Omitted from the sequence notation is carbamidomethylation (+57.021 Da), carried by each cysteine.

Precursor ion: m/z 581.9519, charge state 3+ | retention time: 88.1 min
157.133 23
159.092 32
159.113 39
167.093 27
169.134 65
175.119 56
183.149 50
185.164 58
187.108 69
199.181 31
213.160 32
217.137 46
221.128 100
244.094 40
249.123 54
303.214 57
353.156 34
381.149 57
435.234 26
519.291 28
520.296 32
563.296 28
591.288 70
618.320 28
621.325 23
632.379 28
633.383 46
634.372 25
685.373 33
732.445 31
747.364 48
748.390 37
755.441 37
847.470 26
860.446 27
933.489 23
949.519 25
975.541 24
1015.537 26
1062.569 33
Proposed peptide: GGEHPIPPKEEMFYL (60%); none of these (40%)
Measured neutral mass: 1742.834 Da
Annotated peaks: {"b_3": 244.094, "a_4": 353.156, "b_4": 381.149, "a_6": 563.296, "b_6": 591.288}

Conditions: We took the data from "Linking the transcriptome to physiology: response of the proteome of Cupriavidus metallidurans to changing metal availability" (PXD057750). The sample originates from Cupriavidus metallidurans CH34. Recorded for this sample: medium: Tris-buffered mineral salt medium with sodium gluconate. Digested with trypsin. Mass spectrometer Orbitrap Exploris 480, fragmentation HCD.